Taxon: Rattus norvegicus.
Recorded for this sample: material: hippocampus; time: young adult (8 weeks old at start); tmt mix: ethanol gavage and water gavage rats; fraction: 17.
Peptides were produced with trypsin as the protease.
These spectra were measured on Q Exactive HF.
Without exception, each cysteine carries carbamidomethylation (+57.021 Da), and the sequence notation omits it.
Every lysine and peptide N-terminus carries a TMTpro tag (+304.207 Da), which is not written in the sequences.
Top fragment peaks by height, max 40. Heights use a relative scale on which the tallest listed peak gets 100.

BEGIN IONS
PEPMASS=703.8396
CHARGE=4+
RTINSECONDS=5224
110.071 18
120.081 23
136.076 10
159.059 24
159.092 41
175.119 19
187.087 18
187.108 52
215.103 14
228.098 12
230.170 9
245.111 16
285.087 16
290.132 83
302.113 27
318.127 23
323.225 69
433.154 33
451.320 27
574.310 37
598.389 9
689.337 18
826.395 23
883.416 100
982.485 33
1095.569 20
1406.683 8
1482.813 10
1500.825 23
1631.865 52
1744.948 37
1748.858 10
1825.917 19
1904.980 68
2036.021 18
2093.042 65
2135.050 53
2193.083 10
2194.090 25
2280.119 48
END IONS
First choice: MWDVSTGMCLMTLVGHDNWVR (0.90)
PTMs: only the fixed ones; Molecular formula: C116[13C]7H191N31[15N]2O34S4; Precursor error: +0.1 ppm; Intensity explained: 25%; Source protein: Platelet-activating factor acetylhydrolase IB subunit alpha (Pafah1b1, P63004); Location: 322-342; Order not fixed by the main ion series: M1-T12, N18-V20
Fragment matches: {"y7+": 883.416, "immonium W": 159.092, "y4+": 574.310, "y8+": 982.485, "y6+": 826.395, "y9+": 1095.569, "y1+": 175.119, "y5+": 689.337, "immonium H": 110.071}